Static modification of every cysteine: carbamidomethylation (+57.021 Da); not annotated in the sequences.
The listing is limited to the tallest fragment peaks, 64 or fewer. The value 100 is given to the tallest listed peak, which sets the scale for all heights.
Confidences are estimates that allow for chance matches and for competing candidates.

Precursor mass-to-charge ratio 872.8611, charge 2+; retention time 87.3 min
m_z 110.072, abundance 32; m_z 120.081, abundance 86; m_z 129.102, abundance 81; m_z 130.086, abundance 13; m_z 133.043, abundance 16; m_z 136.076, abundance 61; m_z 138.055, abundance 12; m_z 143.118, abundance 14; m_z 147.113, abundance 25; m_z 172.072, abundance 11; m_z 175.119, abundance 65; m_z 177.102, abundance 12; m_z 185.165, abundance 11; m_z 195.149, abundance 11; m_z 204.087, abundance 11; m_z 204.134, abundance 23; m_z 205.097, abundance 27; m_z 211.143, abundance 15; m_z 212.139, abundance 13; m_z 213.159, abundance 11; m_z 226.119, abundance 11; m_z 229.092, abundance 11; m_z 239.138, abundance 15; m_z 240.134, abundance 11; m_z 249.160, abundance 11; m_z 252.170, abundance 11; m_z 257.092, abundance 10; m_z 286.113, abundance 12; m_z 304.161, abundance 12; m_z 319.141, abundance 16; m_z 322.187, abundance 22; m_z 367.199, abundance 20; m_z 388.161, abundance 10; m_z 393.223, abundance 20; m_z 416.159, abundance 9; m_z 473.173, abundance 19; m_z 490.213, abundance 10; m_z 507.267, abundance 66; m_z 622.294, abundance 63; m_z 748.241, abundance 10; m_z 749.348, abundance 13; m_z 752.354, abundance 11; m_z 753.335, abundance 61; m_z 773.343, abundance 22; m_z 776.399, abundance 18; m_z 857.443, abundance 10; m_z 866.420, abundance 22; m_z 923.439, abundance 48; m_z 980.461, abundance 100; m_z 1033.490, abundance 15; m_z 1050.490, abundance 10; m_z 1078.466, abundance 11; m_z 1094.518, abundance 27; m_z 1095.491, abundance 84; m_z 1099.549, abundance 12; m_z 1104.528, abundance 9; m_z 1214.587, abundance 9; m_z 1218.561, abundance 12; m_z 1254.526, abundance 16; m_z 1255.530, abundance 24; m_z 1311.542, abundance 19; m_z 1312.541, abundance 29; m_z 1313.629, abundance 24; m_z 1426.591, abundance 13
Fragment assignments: 175.119 is y1 +R | 322.187 is y2 +F | 393.223 is y3 +A | 507.267 is y4 +N | 622.294 is y5 +D | 753.335 is y6 +M | 866.420 is y7 +L | 923.439 is y8 +G | 980.461 is y9 +G | 1095.491 is y10 +N[Deamidated] | 1255.530 is y11 +C | 1312.541 is y12 +G | 1426.591 is y13 +N | 205.097 is b2 +FG | 319.141 is b3 +N | 1078.466 is y10-NH3 | 416.159 is b4-NH3 | 473.173 is b5-NH3 | 748.241 is b7-NH3 | 177.102 is a2 | 172.072 is int. GN | 229.092 is int. NN | 286.113 is int. GNN | 120.081 is Imm-F | 133.043 is Imm-C(cam)
Candidate sequences:
1) FGNNGCN[Deamidated]GGLMDNAFR: secure, 99%

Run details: Source organism: Tenebrio molitor. Sample conditions: material: ovary; time: 1 days post-eclosion. Protein cleavage by trypsin. Spectra from Q Exactive HF, fragmentation method HCD.